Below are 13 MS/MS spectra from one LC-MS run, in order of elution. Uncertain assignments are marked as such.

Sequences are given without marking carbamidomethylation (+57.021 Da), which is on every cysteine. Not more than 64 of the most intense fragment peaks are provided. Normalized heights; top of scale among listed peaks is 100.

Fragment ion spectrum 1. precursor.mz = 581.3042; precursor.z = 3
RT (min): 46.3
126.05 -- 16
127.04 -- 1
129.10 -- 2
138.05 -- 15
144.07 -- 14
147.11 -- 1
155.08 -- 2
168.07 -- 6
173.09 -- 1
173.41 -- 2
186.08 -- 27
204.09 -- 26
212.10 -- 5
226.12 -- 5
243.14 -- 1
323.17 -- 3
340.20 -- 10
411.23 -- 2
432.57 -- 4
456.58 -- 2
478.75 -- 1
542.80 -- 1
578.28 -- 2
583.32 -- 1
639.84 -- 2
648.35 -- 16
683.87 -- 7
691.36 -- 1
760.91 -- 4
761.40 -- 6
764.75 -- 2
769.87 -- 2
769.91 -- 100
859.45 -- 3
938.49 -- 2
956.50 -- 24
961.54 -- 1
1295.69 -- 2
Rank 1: ATAPNKPPALSNTEK + O-linked sugar of composition HexNAc1 (+203.079 Da) (site open)
Est. probability: 0.90
Competing matches: none
Marked peaks:
- y1-18, 129.10
- oxonium HexNAc fragment, 138.05
- oxonium HexNAc fragment, 144.07
- y1, 147.11
- b2-18, 155.08
- oxonium HexNAc-2H2O, 168.07
- b2, 173.09
- oxonium HexNAc-H2O, 186.08
- oxonium HexNAc, 204.09
- int PN, 212.10
- b3-18, 226.12
- int NK, 243.14
- b4-18, 323.17
- int PNK, 340.20
- int APNK, 411.23
- y12^3, 432.57
- y9^2, 478.75
- y10^2, 542.80
- y5, 578.28
- b6, 583.32
- y12-17^2, 639.84
- y12^2, 648.35
- y13^2, 683.87
- y6, 691.36
- Y0^2, 769.91
- y8, 859.45
- y9-18, 938.49
- y9, 956.50
- b10, 961.54
- y12, 1295.69

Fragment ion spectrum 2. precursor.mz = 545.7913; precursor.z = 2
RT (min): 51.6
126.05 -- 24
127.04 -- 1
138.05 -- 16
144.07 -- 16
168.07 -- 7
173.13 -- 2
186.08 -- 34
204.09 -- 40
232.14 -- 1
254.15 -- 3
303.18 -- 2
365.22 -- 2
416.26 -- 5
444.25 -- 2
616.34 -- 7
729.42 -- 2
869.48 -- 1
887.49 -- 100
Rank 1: AS(+203.08)LAEIAGR
Est. probability: 0.90
Competing matches: none
Marked peaks:
- oxonium HexNAc fragment, 138.05
- oxonium HexNAc fragment, 144.07
- oxonium HexNAc-2H2O, 168.07
- oxonium HexNAc-H2O, 186.08
- oxonium HexNAc, 204.09
- y2, 232.14
- b3-18, 254.15
- y3, 303.18
- y7^2, 365.22
- y4, 416.26
- Y0^2, 444.25
- y6, 616.34
- y7, 729.42
- Y0, 887.49

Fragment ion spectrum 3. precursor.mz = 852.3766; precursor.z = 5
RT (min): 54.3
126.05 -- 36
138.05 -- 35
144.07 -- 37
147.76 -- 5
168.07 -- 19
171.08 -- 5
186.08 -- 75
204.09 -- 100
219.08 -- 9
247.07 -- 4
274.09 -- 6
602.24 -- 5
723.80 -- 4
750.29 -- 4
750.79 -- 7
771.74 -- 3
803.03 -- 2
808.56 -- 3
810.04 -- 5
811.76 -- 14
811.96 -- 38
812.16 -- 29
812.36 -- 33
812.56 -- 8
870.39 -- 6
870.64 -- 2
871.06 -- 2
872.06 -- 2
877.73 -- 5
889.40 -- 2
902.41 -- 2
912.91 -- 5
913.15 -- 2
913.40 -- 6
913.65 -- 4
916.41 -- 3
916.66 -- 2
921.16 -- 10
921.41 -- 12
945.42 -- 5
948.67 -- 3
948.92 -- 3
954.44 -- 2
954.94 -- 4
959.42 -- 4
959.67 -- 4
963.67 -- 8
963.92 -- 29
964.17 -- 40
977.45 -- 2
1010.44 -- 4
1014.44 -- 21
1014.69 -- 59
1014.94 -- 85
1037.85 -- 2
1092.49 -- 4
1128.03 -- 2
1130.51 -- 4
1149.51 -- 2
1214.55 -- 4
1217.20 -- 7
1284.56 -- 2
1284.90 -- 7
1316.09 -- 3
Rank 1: no confident match

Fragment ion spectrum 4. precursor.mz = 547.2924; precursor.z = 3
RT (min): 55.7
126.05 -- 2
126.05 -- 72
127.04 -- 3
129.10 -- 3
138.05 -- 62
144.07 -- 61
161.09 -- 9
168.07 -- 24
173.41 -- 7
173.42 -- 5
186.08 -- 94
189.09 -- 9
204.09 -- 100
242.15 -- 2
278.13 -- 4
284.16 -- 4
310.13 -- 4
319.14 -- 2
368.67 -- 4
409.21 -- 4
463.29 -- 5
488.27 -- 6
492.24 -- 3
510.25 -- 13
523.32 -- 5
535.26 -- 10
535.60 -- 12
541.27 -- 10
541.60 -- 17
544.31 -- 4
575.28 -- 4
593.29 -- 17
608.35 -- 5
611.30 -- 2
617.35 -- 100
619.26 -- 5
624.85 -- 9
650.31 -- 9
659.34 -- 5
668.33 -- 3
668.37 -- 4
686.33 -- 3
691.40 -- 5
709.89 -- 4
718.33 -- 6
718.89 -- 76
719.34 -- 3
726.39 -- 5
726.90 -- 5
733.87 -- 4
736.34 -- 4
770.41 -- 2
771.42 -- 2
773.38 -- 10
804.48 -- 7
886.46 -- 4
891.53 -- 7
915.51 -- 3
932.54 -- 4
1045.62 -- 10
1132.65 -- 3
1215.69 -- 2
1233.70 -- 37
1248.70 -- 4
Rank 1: TSLQILDKSTK, carrying O-linked sugar of composition HexNAc2 (+406.159 Da) at an undetermined site
Est. probability: 0.90
Competing matches: none
Marked peaks:
- y1-18, 129.10
- oxonium HexNAc fragment, 138.05
- oxonium HexNAc fragment, 144.07
- a2, 161.09
- oxonium HexNAc-2H2O, 168.07
- oxonium HexNAc-H2O, 186.08
- b2, 189.09
- oxonium HexNAc, 204.09
- int LQ, 242.15
- b3-18, 284.16
- y4, 463.29
- y9^2, 523.32
- Y0^2, 617.35
- y6, 691.40
- Y1^2, 718.89
- b7, 771.42
- y7, 804.48
- y8-17, 915.51
- y8, 932.54
- y9, 1045.62
- y10, 1132.65
- Y0, 1233.70

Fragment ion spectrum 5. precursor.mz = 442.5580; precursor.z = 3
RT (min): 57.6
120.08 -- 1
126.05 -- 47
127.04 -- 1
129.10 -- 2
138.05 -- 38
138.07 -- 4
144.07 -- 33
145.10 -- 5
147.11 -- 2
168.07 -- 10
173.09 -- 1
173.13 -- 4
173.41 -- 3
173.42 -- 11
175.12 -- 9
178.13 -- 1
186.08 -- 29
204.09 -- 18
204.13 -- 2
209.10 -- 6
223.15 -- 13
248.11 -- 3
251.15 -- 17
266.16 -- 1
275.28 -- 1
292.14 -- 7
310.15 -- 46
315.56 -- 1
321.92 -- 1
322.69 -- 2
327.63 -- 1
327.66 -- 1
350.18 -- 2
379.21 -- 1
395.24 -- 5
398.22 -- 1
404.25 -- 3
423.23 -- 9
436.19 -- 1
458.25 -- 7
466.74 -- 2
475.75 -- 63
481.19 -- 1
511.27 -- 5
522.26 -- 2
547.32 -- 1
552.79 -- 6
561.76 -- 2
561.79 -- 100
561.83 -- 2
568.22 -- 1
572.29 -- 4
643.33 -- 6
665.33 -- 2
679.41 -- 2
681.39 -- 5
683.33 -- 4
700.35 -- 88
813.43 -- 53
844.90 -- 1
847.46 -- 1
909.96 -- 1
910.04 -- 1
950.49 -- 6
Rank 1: T(+203.08)AHLGANPWR
Est. probability: 0.90
Competing matches: none
Marked peaks:
- oxonium HexNAc fragment, 138.05
- oxonium HexNAc fragment, 144.07
- a2, 145.10
- oxonium HexNAc-2H2O, 168.07
- b2, 173.09
- y1, 175.12
- oxonium HexNAc-H2O, 186.08
- oxonium HexNAc, 204.09
- int AH, 209.10
- int HL-28, 223.15
- int HL, 251.15
- b3-18, 292.14
- b3, 310.15
- int AHLG, 379.21
- a4, 395.24
- b4, 423.23
- y3, 458.25
- y8^2, 475.75
- y9^2, 511.27
- Y0^2, 561.79
- y4, 572.29
- y5, 643.33
- b7, 665.33
- y6-17, 683.33
- y6, 700.35
- y7, 813.43
- y8, 950.49

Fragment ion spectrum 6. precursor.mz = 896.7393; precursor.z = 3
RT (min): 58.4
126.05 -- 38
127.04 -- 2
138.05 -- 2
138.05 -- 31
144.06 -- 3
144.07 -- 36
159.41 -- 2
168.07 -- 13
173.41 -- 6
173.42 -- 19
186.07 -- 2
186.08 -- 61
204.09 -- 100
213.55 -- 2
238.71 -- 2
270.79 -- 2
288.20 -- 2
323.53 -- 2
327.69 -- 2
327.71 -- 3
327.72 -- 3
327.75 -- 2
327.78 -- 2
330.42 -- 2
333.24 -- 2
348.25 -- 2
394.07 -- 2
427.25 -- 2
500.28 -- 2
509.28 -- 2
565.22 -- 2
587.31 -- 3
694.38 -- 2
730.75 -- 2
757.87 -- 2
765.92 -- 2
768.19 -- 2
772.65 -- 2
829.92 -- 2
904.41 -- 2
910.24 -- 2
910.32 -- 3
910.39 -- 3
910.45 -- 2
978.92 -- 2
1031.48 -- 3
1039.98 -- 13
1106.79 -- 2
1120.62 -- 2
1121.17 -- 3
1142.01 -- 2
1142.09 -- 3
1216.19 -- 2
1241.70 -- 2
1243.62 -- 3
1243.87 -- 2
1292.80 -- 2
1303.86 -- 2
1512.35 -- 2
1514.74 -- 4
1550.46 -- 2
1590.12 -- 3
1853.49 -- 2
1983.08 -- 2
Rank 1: none found

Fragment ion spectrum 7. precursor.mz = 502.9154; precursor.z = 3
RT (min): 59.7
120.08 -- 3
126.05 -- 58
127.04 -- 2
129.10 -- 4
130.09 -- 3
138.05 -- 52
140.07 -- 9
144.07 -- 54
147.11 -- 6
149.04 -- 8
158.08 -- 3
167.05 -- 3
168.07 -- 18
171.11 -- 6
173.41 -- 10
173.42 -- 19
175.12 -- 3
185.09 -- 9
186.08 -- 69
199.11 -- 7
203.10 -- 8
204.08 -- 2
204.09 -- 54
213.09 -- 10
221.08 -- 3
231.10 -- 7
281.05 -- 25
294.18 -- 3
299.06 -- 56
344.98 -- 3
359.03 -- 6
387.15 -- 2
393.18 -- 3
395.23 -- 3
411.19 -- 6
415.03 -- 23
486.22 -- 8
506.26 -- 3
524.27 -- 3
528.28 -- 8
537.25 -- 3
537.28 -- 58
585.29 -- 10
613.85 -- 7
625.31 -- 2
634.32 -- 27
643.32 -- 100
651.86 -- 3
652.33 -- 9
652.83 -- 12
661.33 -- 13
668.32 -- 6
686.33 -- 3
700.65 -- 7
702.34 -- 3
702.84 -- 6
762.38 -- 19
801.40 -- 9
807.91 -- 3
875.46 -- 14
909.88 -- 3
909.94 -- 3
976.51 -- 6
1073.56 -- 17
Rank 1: ETPTLTHETFK and O-linked sugar of composition HexNAc1 (+203.079 Da), position not fixed by the fragments
Est. probability: 0.90
Competing matches: none
Marked peaks:
- immonium F, 120.08
- y1-18, 129.10
- y1-17, 130.09
- oxonium HexNAc fragment, 138.05
- oxonium HexNAc fragment, 144.07
- y1, 147.11
- oxonium HexNAc-2H2O, 168.07
- int TP-28, 171.11
- oxonium HexNAc-H2O, 186.08
- int TP, 199.11
- a2, 203.10
- oxonium HexNAc, 204.09
- b2-18, 213.09
- b2, 231.10
- y2, 294.18
- y3, 395.23
- b4-18, 411.19
- y4-18, 506.26
- y4, 524.27
- y9-18^2, 528.28
- y9^2, 537.28
- b6-18, 625.31
- b6, 643.32
- Y0^2, 652.33
- Y0^2+i, 652.83
- y5, 661.33
- y6, 762.38
- y7, 875.46
- y8, 976.51
- y9, 1073.56

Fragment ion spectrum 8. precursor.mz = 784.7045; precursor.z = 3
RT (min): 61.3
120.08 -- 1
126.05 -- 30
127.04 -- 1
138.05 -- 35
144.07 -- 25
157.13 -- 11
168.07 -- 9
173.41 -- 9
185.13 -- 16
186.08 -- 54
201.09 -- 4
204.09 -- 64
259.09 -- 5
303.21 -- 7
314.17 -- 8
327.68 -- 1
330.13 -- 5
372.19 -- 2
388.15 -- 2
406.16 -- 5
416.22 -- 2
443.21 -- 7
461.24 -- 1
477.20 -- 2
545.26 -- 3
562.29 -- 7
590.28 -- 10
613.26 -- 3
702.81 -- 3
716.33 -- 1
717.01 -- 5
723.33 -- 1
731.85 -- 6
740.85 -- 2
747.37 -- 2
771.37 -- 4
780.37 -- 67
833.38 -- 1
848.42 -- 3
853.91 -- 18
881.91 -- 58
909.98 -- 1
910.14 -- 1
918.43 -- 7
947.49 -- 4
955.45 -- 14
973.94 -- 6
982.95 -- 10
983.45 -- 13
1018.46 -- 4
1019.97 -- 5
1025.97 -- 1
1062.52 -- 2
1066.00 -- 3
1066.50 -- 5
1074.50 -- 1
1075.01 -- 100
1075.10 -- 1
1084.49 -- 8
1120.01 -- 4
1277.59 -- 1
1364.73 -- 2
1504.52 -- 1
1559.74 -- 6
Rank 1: LAEEFPGQSQDVTGGSQDRK + O-linked sugar of composition HexNAc1 (+203.079 Da) (site open)
Est. probability: 0.90
Competing matches: none
Marked peaks:
- immonium F, 120.08
- oxonium HexNAc fragment, 138.05
- oxonium HexNAc fragment, 144.07
- a2, 157.13
- oxonium HexNAc-2H2O, 168.07
- b2, 185.13
- oxonium HexNAc-H2O, 186.08
- int AE, 201.09
- oxonium HexNAc, 204.09
- int EE, 259.09
- y2, 303.21
- b3, 314.17
- int AEE, 330.13
- int EEF-18, 388.15
- int EEF, 406.16
- b4, 443.21
- int AEEF, 477.20
- a5, 562.29
- b5, 590.28
- int PGQSQD, 613.26
- Y0^3, 717.01
- y14-17^2, 723.33
- y14^2, 731.85
- y7, 747.37
- y15-18^2, 771.37
- y15^2, 780.37
- y8, 848.42
- y16^2, 853.91
- y17^2, 918.43
- y9, 947.49
- y18-18^2, 973.94
- y18^2, 982.95
- y18^2+i, 983.45
- y19^2, 1018.46
- y10, 1062.52
- Y0^2, 1075.01
- y12, 1277.59
- y15, 1559.74

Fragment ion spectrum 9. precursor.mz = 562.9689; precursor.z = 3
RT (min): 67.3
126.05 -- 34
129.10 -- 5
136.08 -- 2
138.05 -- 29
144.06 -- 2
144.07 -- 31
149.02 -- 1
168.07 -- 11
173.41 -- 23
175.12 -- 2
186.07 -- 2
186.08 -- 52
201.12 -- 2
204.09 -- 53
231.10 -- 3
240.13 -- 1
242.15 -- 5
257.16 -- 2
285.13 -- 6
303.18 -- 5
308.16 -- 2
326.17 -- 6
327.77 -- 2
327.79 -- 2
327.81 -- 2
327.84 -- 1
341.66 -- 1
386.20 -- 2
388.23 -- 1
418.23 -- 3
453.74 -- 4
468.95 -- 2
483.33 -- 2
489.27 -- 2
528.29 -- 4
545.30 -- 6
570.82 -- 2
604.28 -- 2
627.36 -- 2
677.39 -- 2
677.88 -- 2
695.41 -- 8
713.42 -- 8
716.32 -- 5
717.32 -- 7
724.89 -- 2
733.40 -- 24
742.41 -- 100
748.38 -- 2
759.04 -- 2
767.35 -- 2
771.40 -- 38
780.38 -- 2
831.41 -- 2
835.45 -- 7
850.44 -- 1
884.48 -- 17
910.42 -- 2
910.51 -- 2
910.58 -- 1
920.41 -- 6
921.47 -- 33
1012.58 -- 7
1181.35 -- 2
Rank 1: ET(+203.08)LQKLPEEIQR
Est. probability: 0.90
Competing matches: none
Marked peaks:
- oxonium HexNAc fragment, 138.05
- oxonium HexNAc fragment, 144.07
- oxonium HexNAc-2H2O, 168.07
- y1, 175.12
- oxonium HexNAc-H2O, 186.08
- oxonium HexNAc, 204.09
- b2, 231.10
- int LQ, 242.15
- int QK, 257.16
- y2, 303.18
- b3-18, 326.17
- y6^2, 386.20
- int LQKL, 483.33
- y4, 545.30
- y9^2, 570.82
- y10^2, 627.36
- y11^2, 677.88
- b6-18, 695.41
- b6, 713.42
- Y0^2, 742.41
- y6, 771.40
- y7, 884.48
- y8, 1012.58

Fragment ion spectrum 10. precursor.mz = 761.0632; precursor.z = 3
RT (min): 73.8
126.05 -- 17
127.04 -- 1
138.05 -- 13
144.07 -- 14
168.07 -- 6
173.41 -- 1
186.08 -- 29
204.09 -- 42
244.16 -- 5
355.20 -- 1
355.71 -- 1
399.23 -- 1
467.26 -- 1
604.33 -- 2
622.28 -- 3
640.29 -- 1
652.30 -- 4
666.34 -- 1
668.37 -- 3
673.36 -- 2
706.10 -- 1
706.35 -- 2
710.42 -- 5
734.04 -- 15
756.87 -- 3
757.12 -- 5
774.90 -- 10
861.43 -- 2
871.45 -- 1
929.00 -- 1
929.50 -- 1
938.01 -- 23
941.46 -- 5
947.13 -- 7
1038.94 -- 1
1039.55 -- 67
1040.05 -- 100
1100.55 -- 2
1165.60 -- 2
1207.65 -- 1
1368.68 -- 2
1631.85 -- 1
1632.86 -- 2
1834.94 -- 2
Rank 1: no peptide assigned

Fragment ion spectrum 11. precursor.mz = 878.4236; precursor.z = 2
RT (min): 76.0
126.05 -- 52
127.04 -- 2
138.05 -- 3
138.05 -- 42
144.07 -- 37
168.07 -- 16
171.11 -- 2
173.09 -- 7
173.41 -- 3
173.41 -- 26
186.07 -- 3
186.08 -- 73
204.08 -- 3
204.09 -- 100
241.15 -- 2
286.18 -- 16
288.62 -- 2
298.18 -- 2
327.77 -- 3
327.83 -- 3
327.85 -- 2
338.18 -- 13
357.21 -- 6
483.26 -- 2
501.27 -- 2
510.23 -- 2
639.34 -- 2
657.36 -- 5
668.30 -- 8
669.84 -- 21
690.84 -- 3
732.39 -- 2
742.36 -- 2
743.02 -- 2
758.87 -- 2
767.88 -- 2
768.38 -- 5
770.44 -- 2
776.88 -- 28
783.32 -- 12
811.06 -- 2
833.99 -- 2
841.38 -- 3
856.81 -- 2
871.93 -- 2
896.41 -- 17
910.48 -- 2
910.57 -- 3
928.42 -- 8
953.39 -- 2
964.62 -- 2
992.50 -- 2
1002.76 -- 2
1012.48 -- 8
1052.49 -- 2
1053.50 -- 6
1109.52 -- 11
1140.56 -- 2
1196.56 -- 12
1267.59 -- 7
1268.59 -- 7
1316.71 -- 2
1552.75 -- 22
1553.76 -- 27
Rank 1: TALASGGVLDASGDYR with O-linked sugar of composition HexNAc1 (+203.079 Da) (unlocalised)
Est. probability: 0.90
Competing matches: none
Marked peaks:
- oxonium HexNAc fragment, 138.05
- oxonium HexNAc fragment, 144.07
- oxonium HexNAc-2H2O, 168.07
- b2, 173.09
- oxonium HexNAc-H2O, 186.08
- oxonium HexNAc, 204.09
- b3, 286.18
- y2, 338.18
- b4, 357.21
- b6-18, 483.26
- b6, 501.27
- y4, 510.23
- b8-18, 639.34
- b8, 657.36
- y6, 668.30
- y14^2, 690.84
- b9, 770.44
- Y0^2, 776.88
- y7, 783.32
- y8, 896.41
- y10, 1052.49
- y11, 1109.52
- y12, 1196.56
- y13, 1267.59
- y13+i, 1268.59
- Y0, 1552.75
- Y0+i, 1553.76

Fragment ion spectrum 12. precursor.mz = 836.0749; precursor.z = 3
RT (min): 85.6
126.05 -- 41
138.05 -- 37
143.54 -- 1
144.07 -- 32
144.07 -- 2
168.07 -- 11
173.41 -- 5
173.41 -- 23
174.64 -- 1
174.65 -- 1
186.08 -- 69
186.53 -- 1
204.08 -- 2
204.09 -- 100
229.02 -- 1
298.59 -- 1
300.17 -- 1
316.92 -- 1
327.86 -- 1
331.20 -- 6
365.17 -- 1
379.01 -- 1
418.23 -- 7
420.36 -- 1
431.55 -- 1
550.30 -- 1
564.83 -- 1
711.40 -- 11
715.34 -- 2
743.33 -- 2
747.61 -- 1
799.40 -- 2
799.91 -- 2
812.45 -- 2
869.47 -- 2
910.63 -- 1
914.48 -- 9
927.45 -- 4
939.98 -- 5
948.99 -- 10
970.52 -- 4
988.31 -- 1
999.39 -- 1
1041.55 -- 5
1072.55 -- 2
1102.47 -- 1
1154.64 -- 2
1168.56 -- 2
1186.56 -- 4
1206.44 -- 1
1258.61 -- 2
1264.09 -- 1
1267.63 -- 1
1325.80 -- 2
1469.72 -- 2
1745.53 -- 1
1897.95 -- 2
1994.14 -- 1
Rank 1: LWQDAELATGTPPVSPSK with O-linked sugar of composition HexNAc3 (+609.238 Da) (unlocalised)
Est. probability: 0.90
Competing matches: none
Marked peaks:
- oxonium HexNAc fragment, 138.05
- oxonium HexNAc fragment, 144.07
- oxonium HexNAc-2H2O, 168.07
- oxonium HexNAc-H2O, 186.08
- oxonium HexNAc, 204.09
- b2, 300.17
- y3, 331.20
- y4, 418.23
- y7, 711.40
- a6, 715.34
- b6, 743.33
- y16^2, 799.40
- y16^2+i, 799.91
- y8, 812.45
- y9, 869.47
- b8, 927.45
- Y0^2, 948.99
- y10, 970.52
- y11, 1041.55
- y12, 1154.64
- b11-18, 1168.56
- b11, 1186.56

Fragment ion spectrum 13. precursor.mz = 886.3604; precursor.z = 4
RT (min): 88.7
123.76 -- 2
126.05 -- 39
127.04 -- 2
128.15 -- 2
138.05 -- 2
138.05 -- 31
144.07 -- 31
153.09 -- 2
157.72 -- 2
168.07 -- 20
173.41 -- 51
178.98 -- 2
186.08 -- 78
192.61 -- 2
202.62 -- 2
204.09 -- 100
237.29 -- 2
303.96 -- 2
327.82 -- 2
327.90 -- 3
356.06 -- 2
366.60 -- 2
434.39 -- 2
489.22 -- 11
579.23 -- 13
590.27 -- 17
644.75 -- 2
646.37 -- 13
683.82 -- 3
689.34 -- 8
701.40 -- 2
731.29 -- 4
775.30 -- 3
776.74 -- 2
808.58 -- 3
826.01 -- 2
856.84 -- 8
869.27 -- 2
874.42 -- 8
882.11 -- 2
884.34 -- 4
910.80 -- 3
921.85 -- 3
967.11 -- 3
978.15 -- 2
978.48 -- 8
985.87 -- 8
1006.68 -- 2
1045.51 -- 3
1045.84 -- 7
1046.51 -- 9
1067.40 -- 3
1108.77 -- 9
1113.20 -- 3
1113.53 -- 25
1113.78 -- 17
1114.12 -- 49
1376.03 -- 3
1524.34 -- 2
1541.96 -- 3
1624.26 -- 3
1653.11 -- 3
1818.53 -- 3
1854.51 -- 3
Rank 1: RQDSEDHSSDMFNYEEYCTANAVTGPCR + O-linked sugar of composition HexNAc1 (+203.079 Da) (site open)
Est. probability: 0.90
Competing matches: none
Marked peaks:
- oxonium HexNAc fragment, 138.05
- oxonium HexNAc fragment, 144.07
- oxonium HexNAc-2H2O, 168.07
- oxonium HexNAc-H2O, 186.08
- oxonium HexNAc, 204.09
- y4, 489.22
- b10^2, 579.23
- y5, 590.27
- b11^2, 644.75
- y6, 689.34
- b6, 731.29
- b13^2, 775.30
- b14^2, 856.84
- y8, 874.42
- b22^3, 884.34
- b16^2, 985.87
- y10, 1046.51
- b17^2, 1067.40
- Y0^3, 1113.78
- Y0^3+i, 1114.12

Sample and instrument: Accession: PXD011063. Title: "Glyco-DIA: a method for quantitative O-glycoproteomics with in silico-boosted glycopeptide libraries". The specimen is from Homo sapiens. Method development for quantitative O-glycoproteomics using data-independent acquisition with a spectral library of core1 O-glycopeptides built from cell lines and human serum. Serum digested with trypsin after RapiGest, reduction and alkylation; C18 cleanup; neuraminidase desialylation; Jacalin lectin weak affinity chromatography for T/Tn glycopeptides; high-pH fractionation; Orbitrap Fusion HCD DDA. The sample: material: cells; extract: tryptic digest, VVA lectin enrichment (Tn glycopeptides). Digestion: trypsin. MS2 spectra: HCD, acquired on Orbitrap Fusion.